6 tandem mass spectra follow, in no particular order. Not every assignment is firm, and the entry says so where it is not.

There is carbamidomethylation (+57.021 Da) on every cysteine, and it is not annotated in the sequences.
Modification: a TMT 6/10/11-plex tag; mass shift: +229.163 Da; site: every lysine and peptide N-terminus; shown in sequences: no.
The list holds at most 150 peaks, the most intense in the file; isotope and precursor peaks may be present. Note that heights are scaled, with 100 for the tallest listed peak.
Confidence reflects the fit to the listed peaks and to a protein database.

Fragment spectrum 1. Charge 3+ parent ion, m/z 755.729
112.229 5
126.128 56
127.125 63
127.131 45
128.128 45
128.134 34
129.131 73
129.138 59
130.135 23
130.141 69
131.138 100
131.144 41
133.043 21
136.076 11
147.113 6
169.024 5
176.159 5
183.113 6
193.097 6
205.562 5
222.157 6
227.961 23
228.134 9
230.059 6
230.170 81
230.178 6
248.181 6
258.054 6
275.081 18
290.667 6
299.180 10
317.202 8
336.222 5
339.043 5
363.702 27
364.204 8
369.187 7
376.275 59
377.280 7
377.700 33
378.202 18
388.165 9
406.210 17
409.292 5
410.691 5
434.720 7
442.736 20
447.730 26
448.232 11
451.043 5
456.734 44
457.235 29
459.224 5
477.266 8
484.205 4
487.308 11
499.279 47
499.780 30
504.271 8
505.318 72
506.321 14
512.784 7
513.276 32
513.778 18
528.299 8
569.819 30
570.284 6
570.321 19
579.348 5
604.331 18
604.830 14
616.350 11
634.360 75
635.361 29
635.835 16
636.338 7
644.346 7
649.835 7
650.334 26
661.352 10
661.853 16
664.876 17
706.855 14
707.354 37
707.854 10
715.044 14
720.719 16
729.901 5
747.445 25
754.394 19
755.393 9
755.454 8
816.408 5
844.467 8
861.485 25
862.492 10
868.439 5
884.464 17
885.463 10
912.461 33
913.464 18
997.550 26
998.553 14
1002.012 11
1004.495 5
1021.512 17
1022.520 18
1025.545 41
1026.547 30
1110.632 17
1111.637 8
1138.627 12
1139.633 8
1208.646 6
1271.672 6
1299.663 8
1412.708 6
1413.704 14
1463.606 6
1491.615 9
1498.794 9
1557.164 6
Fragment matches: no assignments
First choice: not identified

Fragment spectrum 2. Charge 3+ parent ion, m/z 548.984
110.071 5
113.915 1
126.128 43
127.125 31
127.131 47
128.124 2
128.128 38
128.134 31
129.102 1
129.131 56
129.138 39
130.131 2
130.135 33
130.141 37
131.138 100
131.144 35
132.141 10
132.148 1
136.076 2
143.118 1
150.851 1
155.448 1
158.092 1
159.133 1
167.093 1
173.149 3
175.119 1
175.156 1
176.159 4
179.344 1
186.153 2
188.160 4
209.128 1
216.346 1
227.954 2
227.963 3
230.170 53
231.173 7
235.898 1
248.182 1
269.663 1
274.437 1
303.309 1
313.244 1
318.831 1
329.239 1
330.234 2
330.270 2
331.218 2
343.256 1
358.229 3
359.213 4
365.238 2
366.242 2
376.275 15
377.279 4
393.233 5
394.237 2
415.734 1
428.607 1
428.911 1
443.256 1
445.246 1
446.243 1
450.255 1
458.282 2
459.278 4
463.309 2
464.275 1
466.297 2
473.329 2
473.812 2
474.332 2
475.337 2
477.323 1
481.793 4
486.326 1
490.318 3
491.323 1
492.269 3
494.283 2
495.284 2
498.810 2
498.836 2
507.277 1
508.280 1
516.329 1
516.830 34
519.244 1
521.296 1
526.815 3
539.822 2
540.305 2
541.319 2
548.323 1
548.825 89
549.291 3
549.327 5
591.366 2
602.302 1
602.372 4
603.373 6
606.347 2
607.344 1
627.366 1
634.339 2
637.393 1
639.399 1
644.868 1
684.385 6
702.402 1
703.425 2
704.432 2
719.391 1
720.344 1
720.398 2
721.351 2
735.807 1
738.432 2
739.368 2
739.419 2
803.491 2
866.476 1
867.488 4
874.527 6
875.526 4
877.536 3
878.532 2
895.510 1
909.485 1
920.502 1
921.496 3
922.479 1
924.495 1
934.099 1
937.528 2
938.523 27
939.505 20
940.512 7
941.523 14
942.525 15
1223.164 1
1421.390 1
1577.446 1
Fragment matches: 376.275 y1; 477.323 y2; 591.366 y3; 358.229 b1; 459.278 b2; 627.366 b4; 684.385 b5; 702.402 y4-H2O; 415.734 y5-H2O²⁺; 330.234 a1; 230.170 intact tag; 126.128 reporter ion; 127.125 reporter ion; 127.131 reporter ion; 128.124 reporter ion; 128.128 reporter ion; 128.134 reporter ion; 129.131 reporter ion; 129.138 reporter ion; 130.131 reporter ion; 130.135 reporter ion; 130.141 reporter ion; 131.138 reporter ion; 131.144 reporter ion; 132.141 reporter ion isotope; 132.148 reporter ion isotope; 231.173 intact tag isotope; 377.279 y1 isotope
First choice: QTPAGIQENTK (confidence 0.85)

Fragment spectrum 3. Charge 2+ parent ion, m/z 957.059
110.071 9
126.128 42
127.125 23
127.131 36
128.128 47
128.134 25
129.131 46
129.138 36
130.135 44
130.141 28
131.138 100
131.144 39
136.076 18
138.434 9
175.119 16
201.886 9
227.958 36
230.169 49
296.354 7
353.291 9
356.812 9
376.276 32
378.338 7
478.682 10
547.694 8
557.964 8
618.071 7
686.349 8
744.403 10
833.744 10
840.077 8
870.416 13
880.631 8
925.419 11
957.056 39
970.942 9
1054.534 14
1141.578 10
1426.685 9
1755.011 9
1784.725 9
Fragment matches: 376.276 y1; 870.416 b6; 1054.534 b8; 1141.578 b9; 957.056 precursor²⁺; 230.169 intact tag; 126.128 reporter ion; 127.125 reporter ion; 127.131 reporter ion; 128.128 reporter ion; 128.134 reporter ion; 129.131 reporter ion; 129.138 reporter ion; 130.135 reporter ion; 130.141 reporter ion; 131.138 reporter ion; 131.144 reporter ion
First choice: GPENENLASIVLAK (confidence 0.80)

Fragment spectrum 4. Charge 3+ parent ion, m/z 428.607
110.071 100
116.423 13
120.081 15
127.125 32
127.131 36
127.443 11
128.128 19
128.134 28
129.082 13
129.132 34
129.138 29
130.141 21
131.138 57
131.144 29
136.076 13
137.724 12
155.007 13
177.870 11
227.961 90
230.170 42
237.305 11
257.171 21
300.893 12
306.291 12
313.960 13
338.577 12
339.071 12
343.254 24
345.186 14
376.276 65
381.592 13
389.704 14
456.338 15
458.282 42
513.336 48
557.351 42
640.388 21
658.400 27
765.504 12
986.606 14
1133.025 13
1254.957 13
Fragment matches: 376.276 y1; 513.336 y2; 257.171 y2²⁺; 343.254 b1; 458.282 b2; 557.351 b3; 658.400 b4; 640.388 b4-H2O; 110.071 imm. H; 230.170 intact tag; 127.125 reporter ion; 127.131 reporter ion; 128.128 reporter ion; 128.134 reporter ion; 129.132 reporter ion; 129.138 reporter ion; 130.141 reporter ion; 131.138 reporter ion; 131.144 reporter ion
First choice: LDVTIHK (confidence 0.95)

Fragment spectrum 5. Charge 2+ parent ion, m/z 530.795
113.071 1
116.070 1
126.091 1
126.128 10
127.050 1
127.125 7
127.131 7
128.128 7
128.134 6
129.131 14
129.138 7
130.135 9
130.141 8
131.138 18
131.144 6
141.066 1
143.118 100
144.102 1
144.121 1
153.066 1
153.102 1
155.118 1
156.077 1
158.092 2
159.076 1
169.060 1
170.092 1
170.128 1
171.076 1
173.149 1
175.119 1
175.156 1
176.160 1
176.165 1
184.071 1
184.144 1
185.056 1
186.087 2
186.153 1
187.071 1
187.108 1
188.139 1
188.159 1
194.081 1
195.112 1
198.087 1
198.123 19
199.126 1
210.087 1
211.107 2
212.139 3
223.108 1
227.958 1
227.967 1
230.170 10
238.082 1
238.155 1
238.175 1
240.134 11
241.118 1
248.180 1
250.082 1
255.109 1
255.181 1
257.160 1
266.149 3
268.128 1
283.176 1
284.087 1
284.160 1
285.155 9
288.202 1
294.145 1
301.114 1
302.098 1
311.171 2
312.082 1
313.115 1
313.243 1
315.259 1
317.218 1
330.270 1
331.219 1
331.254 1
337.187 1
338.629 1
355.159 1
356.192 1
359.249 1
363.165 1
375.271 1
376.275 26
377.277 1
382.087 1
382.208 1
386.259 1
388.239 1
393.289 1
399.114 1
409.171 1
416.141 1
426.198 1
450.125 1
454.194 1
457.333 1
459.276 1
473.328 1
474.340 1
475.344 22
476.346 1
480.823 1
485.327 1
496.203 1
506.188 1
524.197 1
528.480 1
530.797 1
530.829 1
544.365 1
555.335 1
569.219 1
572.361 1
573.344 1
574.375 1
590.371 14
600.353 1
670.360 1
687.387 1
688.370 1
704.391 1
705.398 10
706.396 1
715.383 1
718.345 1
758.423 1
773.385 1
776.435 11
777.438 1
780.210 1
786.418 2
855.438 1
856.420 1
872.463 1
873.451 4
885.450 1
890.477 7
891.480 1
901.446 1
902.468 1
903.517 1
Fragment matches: no assignments
First choice: no reliable match

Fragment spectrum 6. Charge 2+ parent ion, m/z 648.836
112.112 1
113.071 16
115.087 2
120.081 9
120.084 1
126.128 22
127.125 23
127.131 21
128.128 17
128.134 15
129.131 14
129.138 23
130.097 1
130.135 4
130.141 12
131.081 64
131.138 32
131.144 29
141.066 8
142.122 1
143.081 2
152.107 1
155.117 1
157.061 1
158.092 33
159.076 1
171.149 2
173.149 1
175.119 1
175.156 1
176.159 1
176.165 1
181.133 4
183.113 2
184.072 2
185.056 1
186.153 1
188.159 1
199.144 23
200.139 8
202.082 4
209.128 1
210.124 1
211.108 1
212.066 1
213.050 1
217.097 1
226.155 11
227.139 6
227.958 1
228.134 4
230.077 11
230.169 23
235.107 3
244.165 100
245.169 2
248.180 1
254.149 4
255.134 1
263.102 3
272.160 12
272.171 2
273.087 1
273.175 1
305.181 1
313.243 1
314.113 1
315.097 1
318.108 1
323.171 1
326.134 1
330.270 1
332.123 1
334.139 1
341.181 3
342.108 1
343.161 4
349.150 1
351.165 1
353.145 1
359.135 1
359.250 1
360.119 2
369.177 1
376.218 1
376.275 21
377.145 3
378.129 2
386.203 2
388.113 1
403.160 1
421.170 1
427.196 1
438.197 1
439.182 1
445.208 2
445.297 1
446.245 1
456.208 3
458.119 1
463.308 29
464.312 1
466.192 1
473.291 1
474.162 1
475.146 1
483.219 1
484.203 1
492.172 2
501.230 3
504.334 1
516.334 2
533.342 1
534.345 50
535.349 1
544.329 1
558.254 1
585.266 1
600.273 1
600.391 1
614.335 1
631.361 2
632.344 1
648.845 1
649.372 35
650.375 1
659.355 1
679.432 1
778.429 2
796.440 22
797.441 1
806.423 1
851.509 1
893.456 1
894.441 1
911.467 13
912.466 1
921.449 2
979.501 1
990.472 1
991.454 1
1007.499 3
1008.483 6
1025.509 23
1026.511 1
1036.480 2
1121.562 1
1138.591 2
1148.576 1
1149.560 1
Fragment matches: no assignments
First choice: no reliable match

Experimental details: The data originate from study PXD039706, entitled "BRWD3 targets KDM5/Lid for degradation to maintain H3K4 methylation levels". The sample originates from Drosophila melanogaster. Conditions of this sample: material: embryos; time: 18-24 h after egg laying; extract: anti-HA immunoprecipitation; mixed conditions: BRWD3-HA IP and Oregon-R control IP, 3 replicates each. Digestion: trypsin. Peptides were fragmented with HCD and the spectra were recorded on Orbitrap Fusion.